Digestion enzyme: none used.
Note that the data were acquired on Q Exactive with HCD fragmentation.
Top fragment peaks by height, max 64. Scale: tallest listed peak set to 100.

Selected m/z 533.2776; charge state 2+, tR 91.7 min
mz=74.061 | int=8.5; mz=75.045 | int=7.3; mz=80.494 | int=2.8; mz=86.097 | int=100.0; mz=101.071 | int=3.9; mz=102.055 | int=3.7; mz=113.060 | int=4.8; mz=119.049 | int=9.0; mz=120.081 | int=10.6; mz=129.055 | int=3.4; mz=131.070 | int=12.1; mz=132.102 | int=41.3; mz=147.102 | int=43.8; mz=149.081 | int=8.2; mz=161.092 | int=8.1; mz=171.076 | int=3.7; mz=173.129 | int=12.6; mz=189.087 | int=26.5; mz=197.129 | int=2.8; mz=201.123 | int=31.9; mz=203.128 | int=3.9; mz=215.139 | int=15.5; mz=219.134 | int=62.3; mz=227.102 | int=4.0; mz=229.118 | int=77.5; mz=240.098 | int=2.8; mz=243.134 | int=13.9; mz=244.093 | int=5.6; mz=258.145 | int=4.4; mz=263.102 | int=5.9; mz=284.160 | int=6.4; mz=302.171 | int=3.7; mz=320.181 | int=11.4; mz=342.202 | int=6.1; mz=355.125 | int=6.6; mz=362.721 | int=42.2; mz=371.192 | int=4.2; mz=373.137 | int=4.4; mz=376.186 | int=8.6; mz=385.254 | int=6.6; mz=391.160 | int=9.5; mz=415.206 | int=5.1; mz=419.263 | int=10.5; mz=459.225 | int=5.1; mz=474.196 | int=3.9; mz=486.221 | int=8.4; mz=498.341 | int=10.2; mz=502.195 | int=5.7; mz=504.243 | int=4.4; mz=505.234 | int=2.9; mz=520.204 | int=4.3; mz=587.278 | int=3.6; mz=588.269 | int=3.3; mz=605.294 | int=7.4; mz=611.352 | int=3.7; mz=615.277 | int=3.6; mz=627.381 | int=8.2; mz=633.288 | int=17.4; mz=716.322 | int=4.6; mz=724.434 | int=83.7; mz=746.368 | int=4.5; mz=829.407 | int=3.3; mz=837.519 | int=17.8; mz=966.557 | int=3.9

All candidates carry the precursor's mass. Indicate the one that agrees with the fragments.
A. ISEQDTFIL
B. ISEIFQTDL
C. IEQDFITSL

Candidate C. Matched b and y ions: 2 for A, 2 for B and 8 for C.

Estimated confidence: 99%
Assignments:
  86.097 Imm-L/I
  219.134 y2
  132.102 y1
  201.123 y2-H2O
  633.288 b5
  215.139 a2
  243.134 b2
  320.181 y3
  120.081 Imm-F
  391.160 int. QDF
  376.186 int. DFI
  74.061 Imm-T
  486.221 b4
  605.294 a5
  355.125 int. EQD-H2O
  746.368 b6
  373.137 int. EQD
  504.243 int. QDFI
  520.204 int. EQDF
  371.192 b3
  101.071 Imm-Q
  102.055 Imm-E
  302.171 y3-H2O
  615.277 b5-H2O
  829.407 b7-H2O